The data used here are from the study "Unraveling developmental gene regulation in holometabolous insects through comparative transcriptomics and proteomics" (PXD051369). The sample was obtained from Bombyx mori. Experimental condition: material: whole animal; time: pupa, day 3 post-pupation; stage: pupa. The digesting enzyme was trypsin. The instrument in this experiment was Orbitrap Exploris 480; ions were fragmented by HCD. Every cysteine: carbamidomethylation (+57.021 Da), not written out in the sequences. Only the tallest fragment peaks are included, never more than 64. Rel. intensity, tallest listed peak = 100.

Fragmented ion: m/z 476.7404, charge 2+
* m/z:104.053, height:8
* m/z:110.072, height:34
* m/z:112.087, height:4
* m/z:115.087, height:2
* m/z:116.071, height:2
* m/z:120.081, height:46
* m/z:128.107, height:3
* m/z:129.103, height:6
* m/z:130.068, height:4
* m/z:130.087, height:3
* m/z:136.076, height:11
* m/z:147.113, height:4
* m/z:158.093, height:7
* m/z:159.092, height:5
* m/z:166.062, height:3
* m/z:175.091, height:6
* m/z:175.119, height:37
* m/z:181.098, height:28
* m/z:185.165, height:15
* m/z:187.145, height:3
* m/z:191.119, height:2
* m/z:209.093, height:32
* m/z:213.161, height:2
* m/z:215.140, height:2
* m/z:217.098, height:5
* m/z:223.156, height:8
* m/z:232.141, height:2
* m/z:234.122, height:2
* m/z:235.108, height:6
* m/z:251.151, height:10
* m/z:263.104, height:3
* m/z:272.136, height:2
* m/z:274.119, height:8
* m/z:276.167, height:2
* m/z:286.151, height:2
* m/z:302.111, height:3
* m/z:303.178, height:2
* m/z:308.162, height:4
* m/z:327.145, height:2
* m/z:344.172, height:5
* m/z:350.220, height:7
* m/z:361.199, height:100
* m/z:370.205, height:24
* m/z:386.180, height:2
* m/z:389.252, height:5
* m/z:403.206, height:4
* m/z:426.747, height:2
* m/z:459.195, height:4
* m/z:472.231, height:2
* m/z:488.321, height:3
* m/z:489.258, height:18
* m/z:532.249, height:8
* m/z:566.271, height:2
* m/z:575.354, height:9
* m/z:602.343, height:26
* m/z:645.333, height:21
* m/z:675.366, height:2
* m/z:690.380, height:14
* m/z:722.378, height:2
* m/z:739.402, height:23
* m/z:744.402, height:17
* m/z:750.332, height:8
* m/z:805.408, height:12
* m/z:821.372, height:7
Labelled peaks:
175.119 y1
276.167 y2
389.252 y3
488.321 y4
575.354 y5
690.380 y6
805.408 y7
403.206 y7^2
263.104 b2
158.093 y1-NH3
235.108 a2
112.087 imm. R-NH3
120.081 imm. F
Candidate: FDDSVITR
Match probability: 99%
Elemental formula: C41H65N11O15
Calculated monoisotopic mass: 951.4662 Da
Error: +0.1 ppm
Cleavages seen: 7 of 7
Organism: Bombyx mori
Looks chimeric with: VIHLWQR (2+, m/z 476.28): b2 213.161, y2 303.178, b3 350.220, y3 489.258, y4 602.343, y5 739.402